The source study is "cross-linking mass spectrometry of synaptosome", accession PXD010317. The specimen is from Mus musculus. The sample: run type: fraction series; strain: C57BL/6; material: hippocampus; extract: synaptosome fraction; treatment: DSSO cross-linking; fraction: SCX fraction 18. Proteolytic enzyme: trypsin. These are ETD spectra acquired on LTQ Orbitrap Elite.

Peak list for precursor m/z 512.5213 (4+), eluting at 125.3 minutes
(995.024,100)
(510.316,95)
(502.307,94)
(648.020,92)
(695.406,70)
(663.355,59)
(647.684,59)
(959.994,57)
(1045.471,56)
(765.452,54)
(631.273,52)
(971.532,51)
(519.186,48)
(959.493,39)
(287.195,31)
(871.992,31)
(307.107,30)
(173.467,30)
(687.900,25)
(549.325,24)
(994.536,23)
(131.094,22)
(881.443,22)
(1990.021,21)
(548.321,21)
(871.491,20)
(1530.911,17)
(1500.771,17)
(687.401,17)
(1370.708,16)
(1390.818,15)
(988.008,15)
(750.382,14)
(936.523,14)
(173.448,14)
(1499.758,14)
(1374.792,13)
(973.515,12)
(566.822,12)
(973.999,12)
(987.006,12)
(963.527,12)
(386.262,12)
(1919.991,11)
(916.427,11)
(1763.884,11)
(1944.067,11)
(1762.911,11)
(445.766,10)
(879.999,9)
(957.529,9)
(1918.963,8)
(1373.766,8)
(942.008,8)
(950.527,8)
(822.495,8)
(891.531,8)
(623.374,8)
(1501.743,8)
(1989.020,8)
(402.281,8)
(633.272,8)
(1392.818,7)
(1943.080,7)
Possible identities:
1. C(+57.02)EDPRQLELLVEYVRK	confident
Modified residues: carbamidomethylation on C1 | Formula: C89H147N25O28S | Matched intensity: 44% | Backbone bonds with an ion: 12 of 15 | From protein: Ubiquinol-cytochrome c reductase complex assembly factor 1 (Uqcc1, Q9CWU6) | Measured neutral mass: 2046.056 Da | Order not fixed by the main ion series: C1-E2, D3-P4, L10-V11
Peak annotations:
(995.024,100) <unknown>
(510.316,95) <unknown>
(502.307,94) <z8^2>
(648.020,92) <unknown>
(695.406,70) <unknown>
(663.355,59) <unknown>
(647.684,59) <unknown>
(959.994,57) <c15^2 M+1>
(1045.471,56) <c8>
(765.452,54) <z12^2>
(631.273,52) <unknown>
(971.532,51) <unknown>
(519.186,48) <c4>
(959.493,39) <c15^2>
(287.195,31) <z2>
(871.992,31) <z14^2 M+1>
(307.107,30) <c2>
(173.467,30) <unknown>
(687.900,25) <z11^2 M+1>
(549.325,24) <z4>
(994.536,23) <unknown>
(131.094,22) <z1>
(881.443,22) <c14^2>
(1990.021,21) <unknown>
(548.321,21) <unknown>
(871.491,20) <z14^2>
(1530.911,17) <unknown>
(1500.771,17) <c12 M+1>
(687.401,17) <z11^2>
(1370.708,16) <c11>
(1390.818,15) <unknown>
(988.008,15) <unknown>
(750.382,14) <c12^2>
(936.523,14) <unknown>
(173.448,14) <unknown>
(1499.758,14) <c12>
(1374.792,13) <z11+H>
(973.515,12) <unknown>
(566.822,12) <z9^2>
(973.999,12) <unknown>
(987.006,12) <unknown>
(963.527,12) <unknown>
(386.262,12) <z3>
(1919.991,11) <unknown>
(916.427,11) <c7>
(1763.884,11) <unknown>
(1944.067,11) <unknown>
(1762.911,11) <unknown>
(445.766,10) <z7^2>
(879.999,9) <unknown>
(957.529,9) <unknown>
(1918.963,8) <unknown>
(1373.766,8) <z11>
(942.008,8) <unknown>
(950.527,8) <unknown>
(822.495,8) <unknown>
(891.531,8) <z7+H>
(623.374,8) <z10^2>
(1501.743,8) <unknown>
(1989.020,8) <unknown>
(402.281,8) <y3>
(633.272,8) <unknown>
(1392.818,7) <unknown>
(1943.080,7) <unknown>